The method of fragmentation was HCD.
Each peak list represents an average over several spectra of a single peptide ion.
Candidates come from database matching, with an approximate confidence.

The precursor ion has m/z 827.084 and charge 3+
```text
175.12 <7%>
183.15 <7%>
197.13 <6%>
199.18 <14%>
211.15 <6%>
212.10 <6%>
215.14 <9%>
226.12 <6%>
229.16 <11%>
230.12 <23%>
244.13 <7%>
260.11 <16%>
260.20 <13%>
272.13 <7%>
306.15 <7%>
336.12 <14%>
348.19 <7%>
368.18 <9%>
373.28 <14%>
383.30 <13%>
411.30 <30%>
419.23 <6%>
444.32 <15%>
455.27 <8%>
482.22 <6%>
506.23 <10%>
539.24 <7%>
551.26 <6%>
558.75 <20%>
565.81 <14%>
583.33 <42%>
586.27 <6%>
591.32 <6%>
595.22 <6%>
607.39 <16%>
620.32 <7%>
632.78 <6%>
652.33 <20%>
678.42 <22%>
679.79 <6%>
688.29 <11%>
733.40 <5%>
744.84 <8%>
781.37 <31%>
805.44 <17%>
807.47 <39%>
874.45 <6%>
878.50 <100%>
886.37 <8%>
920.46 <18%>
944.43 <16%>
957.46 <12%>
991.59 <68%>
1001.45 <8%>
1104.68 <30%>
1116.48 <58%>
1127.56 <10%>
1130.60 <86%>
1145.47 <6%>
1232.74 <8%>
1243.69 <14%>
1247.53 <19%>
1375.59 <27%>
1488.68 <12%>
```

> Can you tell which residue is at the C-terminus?
Lysine, K.

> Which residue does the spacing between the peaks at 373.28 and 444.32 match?
Gap of 71.04 observed, consistent with residue mass 71.04 for alanine (A).

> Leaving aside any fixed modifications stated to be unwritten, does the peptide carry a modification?
The answer is no.

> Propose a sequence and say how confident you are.
MVHNGIEYGDMQLIAEAYALLK - 99%

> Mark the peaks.
- 878.50: y8
- 991.59: y9
- 1116.48: b10
- 807.47: y7
- 781.37: b7
- 1104.68: y10
- 1375.59: b12
- 678.42: y6
- 652.33: b6
- 558.75: b10 2+
- 1247.53: b11
- 260.11: int. MQ
- 944.43: b8
- 607.39: y5
- 444.32: y4
- 336.12: int. YGD
- 373.28: y3
- 260.20: y2
- 1488.68: b13
- 688.29: b12 2+
- 368.18: b3
- 744.84: b13 2+
- 1001.45: b9
- 1232.74: y11
- 539.24: b5
- 306.15: int. AYA
- 272.13: int. AEA
- 348.19: int. YAL
- 482.22: b4
- 419.23: int. AYAL

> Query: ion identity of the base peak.
m/z 878.50 is due to y8, that is, the last 8 residues (AEAYALLK), charge 1+.